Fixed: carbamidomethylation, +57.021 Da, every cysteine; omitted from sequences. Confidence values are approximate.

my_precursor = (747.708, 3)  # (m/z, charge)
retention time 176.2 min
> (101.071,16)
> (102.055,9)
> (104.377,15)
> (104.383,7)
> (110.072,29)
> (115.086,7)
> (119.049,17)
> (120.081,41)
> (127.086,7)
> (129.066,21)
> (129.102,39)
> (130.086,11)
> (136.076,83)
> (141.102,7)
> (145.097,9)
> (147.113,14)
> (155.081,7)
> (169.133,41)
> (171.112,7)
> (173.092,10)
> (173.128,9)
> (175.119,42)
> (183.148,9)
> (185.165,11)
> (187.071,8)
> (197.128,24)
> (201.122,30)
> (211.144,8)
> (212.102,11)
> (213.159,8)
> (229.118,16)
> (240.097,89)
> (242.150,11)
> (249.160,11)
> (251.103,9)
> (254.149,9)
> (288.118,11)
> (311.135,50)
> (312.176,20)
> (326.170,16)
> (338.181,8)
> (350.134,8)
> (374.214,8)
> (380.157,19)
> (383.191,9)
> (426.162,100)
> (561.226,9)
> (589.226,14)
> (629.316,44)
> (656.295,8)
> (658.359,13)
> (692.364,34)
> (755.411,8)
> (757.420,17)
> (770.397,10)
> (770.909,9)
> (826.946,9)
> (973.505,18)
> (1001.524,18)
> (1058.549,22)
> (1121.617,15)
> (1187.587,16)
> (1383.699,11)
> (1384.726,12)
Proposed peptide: (pyro)-QQADYIGVPVEGPFKPGHYR (99%)
Modified residues: cyclisation to pyroglutamate on the N-terminus
Elemental formula: C104H149N27O29
Monoisotopic mass: 2240.1015 Da
Explained intensity: 70%
From protein: Adenosylhomocysteinase (ahcY, Q7WQX5)
Precursor neutral mass: 2240.102 Da
Residues whose order the peaks leave open: Q1-Q2, G7-V8, P9-V10, P13-F14, P16-H18
Peak labels: 175.119 -> y1, 338.181 -> y2, 629.316 -> y5, 757.420 -> y6, 1001.524 -> y8, 1058.549 -> y9, 1187.587 -> y10, 1383.699 -> y12, 692.364 -> y12 2+, 770.397 -> y14 2+, 826.946 -> y15 2+, 240.097 -> b2, 311.135 -> b3, 426.162 -> b4, 589.226 -> b5, 212.102 -> a2, 561.226 -> a5, 127.086 -> int GP-CO, 155.081 -> int GP, 169.133 -> int VP-CO, 171.112 -> int IG, 187.071 -> int AD, 197.128 -> int VP, 201.122 -> int VE-CO, 229.118 -> int VE, 254.149 -> int GVP, 326.170 -> int PVE, 350.134 -> int ADY, 383.191 -> int PVEG, 101.071 -> immonium Q, 102.055 -> immonium E, 110.072 -> immonium H, 120.081 -> immonium F, 136.076 -> immonium Y

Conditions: The sample was taken from Bordetella bronchiseptica. Recorded for this sample: material: cells; medium: Stainer-Scholte medium. The protein sample was treated with trypsin for digestion. Data were collected on Q Exactive.